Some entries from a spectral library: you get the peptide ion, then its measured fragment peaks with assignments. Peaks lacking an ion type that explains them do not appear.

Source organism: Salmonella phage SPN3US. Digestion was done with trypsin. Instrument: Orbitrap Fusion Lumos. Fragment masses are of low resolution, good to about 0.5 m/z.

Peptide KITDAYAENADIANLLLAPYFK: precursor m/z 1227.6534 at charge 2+
1149.56 / 6 = y10
1077.53 / 6 = b10
851.55 / 10 = y7
763.32 / 12 = b7
738.48 / 15 = y6
735.39 / 6 = a7
692.55 / 10 = b6
664.30 / 11 = a6
626.29 / 10 = y5 isotope
625.31 / 29 = y5
555.31 / 13 = y4 isotope
554.30 / 100 = y4
536.27 / 6 = y4-H2O
529.36 / 10 = b5
511.38 / 8 = b5-H2O
501.28 / 6 = a5
458.24 / 18 = b4
457.35 / 9 = y3
343.16 / 9 = b3
294.22 / 24 = y2
276.23 / 8 = y2-H2O
147.17 / 8 = y1
136.04 / 6 = imm Y
129.17 / 21 = y1-H2O
ID confidence: 99%